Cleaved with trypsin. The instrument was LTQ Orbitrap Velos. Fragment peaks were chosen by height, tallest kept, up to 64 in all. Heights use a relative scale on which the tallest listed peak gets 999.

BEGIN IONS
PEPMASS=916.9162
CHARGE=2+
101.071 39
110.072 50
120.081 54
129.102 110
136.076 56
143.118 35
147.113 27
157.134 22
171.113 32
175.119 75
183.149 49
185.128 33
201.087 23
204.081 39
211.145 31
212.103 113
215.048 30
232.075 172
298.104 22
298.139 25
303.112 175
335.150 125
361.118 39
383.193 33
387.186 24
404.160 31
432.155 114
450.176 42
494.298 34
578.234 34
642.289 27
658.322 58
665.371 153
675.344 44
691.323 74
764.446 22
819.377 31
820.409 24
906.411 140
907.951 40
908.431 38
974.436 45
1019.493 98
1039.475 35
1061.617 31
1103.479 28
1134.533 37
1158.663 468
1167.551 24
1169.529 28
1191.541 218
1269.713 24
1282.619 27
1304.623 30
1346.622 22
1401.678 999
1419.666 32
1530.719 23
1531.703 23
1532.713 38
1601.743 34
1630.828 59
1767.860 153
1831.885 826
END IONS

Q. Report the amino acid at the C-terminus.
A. It is arginine (R).

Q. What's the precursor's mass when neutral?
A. (m/z − 1.00728) × 2 = 1831.818 Da.

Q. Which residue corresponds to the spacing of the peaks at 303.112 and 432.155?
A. The separation is 129.043, consistent with glutamate (E) at residue mass 129.043.

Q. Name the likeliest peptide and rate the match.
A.
* AC(+57.02)AEPLGDLSQLQDC(+57.02)R (firm, 99%)

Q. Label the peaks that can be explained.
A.
1401.678	y12
1191.541	y10
303.112	b3
232.075	b2
906.411	y7
335.150	y2
432.155	b4
1019.493	y8
175.119	y1
691.323	y5
183.149	internal PL-CO
450.176	y3
361.118	internal C(+57.02)AE
204.081	a2
101.071	imm(Q)
143.118	internal LG-CO
578.234	y4
383.193	internal PLGD
171.113	internal LG
404.160	a4
211.145	internal PL
819.377	y6
1304.623	y11
642.289	b6
298.139	internal AEP
201.087	internal AE
1530.719	y13

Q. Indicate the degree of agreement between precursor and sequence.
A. Error in ppm: -0.8 (calculated m/z 916.9169).

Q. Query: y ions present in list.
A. y1, y2, y3, y4, y5, y6, y7, y8, y10, y11, y12 and y13.